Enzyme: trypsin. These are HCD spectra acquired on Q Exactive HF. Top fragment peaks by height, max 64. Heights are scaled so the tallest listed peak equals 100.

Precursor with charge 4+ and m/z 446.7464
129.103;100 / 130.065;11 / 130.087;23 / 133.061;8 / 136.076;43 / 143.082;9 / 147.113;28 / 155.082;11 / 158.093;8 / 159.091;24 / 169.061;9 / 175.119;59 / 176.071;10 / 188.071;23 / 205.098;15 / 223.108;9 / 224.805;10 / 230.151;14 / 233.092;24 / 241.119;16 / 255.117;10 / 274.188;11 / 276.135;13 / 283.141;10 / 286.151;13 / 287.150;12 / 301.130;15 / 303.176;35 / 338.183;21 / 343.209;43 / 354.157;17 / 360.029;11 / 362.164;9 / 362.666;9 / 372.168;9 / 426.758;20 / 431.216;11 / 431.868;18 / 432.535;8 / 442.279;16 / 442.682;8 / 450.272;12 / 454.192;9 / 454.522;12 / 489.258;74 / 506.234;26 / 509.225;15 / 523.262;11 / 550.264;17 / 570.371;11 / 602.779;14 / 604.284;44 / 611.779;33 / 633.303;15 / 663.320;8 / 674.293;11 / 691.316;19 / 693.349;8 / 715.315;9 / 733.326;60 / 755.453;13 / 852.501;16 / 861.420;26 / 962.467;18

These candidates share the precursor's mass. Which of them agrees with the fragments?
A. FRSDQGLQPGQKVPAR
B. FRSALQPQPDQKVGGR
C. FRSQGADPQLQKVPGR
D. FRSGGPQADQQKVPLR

(A)

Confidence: very high
Identified fragments: 158.093 -> y1-NH3; 175.119 -> y1; 283.141 -> int. QPG; 287.150 -> b2-NH3; 343.209 -> y3; 426.758 -> y8^2; 442.279 -> y4; 506.234 -> b4; 570.371 -> y5; 663.320 -> a6; 674.293 -> b6-NH3; 691.316 -> b6; 755.453 -> y7; 852.501 -> y8